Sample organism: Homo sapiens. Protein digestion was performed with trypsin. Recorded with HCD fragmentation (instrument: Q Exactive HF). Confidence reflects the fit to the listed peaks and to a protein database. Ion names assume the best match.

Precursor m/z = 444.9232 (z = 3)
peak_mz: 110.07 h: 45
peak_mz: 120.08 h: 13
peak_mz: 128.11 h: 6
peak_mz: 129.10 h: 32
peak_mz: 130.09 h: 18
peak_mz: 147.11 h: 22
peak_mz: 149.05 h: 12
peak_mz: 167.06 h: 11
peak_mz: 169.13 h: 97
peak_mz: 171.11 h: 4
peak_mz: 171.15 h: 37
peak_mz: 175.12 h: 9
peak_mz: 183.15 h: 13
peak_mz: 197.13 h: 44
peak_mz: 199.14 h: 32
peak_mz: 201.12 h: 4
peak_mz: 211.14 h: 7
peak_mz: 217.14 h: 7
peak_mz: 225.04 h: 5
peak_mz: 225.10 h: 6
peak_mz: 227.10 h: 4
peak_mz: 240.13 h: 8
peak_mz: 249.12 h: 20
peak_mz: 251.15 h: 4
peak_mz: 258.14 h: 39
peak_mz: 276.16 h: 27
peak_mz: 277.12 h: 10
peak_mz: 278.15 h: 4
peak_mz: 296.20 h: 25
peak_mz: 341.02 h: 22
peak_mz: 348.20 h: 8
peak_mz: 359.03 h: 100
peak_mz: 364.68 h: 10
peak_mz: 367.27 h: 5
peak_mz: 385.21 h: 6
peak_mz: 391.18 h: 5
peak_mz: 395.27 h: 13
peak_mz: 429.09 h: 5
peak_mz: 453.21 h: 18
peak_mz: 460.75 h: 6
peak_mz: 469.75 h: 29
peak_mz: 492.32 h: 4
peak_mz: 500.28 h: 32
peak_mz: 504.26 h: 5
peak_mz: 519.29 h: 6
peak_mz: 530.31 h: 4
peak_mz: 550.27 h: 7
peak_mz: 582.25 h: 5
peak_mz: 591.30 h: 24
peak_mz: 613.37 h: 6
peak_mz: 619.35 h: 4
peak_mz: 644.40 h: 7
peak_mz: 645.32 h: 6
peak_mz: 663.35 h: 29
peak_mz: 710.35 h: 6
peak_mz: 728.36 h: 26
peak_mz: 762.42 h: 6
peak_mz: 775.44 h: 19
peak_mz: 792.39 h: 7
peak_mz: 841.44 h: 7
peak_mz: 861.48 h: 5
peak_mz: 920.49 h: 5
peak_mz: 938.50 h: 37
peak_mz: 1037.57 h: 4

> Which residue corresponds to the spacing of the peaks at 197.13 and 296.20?
A difference of 99.07 is observed; it matches valine (V), residue mass 99.07.

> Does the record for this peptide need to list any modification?
No reportable modification.

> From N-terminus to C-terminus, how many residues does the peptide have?
Residues: 12.

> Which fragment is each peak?
y1 +K = 147.11; y2 +E = 276.16; y3 +D = 391.18; y5 +SL = 591.30; y6 +H = 728.36; y6++ = 364.68; y7 +L = 841.44; y8 +P = 938.50; y8++ = 469.75; y9 +V = 1037.57; y9++ = 519.29; b2 +PV = 197.13; b3 +V = 296.20; b4 +V = 395.27; b5 +P = 492.32; y1-H2O = 129.10; y1-NH3 = 130.09; y2-H2O = 258.14; y6-H2O = 710.35; y8-H2O = 920.49; y8-H2O++ = 460.75; a2 = 169.13; a4 = 367.27; VV-CO internal = 171.15; PL-CO internal = 183.15; VV internal = 199.14; SL internal = 201.12; PL internal = 211.14; HS internal = 225.10; LH internal = 251.15; PLH internal = 348.20; HSLD internal = 453.21; PLHSLD internal = 663.35; H immonium = 110.07

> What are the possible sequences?
- PVVVPLHSLDEK [0.99]